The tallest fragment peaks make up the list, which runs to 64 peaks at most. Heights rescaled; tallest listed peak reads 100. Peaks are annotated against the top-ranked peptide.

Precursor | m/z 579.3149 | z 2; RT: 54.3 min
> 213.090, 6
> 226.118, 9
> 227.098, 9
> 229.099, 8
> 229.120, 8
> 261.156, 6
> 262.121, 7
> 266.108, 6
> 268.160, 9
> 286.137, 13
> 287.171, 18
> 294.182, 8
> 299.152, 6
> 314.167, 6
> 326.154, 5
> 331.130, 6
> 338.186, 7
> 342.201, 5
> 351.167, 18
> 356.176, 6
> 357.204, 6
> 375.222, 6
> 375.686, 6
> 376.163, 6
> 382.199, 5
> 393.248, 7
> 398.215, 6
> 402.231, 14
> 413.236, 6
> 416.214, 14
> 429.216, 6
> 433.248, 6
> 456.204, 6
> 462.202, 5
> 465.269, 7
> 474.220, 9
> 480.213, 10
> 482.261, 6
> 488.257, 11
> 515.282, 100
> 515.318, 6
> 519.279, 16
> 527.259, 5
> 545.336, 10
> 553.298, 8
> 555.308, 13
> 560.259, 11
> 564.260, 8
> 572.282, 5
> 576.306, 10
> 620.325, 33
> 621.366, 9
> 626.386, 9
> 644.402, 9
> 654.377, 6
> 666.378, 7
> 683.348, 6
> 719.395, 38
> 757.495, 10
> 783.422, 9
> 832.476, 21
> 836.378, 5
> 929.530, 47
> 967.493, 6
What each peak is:
mz,ion
229.099,b_2
286.137,internal-GVE
326.154,b_3
375.222,y_3
465.269,y_9++
519.279,y_5
620.325,y_6
719.395,y_7
832.476,y_8
929.530,y_9
Leading candidate: PMPLVTSGVEK (0.99)
Mods: none; Formula: C51H88N12O16S; Error: -0.8 ppm; Share of listed intensity explained: 27%; Bonds covered: 6 of 10; Observed mass: 1156.615 Da; Specificity: one end was not made by the enzyme; Order not fixed by the main ion series: P1-M2, S7-G8, V9-K11

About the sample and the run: Organism(s): Arabidopsis thaliana. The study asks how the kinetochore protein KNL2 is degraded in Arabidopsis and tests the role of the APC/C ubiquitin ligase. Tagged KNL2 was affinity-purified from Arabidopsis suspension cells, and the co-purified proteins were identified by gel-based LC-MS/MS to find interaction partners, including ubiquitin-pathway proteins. Proteins were digested with trypsin. The mass spectrometer used for acquisition was maXis.